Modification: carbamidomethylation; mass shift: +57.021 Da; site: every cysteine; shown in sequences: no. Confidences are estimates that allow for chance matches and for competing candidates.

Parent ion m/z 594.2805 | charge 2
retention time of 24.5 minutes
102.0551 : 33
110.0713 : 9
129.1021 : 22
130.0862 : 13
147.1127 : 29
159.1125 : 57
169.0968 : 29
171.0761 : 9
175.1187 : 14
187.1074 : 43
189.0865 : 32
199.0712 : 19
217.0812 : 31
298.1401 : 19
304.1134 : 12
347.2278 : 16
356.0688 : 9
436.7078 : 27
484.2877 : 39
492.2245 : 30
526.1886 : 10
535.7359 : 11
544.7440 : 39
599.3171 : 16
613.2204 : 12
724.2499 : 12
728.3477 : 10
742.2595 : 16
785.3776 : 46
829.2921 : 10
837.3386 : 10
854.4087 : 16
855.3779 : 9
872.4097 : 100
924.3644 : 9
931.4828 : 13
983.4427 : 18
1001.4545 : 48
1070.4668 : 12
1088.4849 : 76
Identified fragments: {"147.11": "y1", "347.23": "y3", "484.29": "y4", "599.32": "y5", "785.38": "y7", "872.41": "y8", "436.71": "y8^2", "1001.45": "y9", "1088.48": "y10", "544.74": "y10^2", "187.11": "b2", "129.10": "y1-H2O", "130.09": "y1-NH3", "855.38": "y8-NH3", "983.44": "y9-H2O", "492.22": "y9-H2O^2", "1070.47": "y10-H2O", "535.74": "y10-H2O^2", "169.10": "b2-H2O", "298.14": "b3-H2O", "159.11": "a2", "189.09": "internal SE-CO", "199.07": "internal SE-H2O", "217.08": "internal SE", "304.11": "internal SES", "102.06": "imm E", "110.07": "imm H"}
Match: VSESGEDHSIK
Conf.: 0.99
Mass error: -0.1 ppm | Matched intensity: 85% | Measured neutral mass: 1186.546 Da

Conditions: The proteins had been digested by trypsin. Instrument of acquisition: Q Exactive.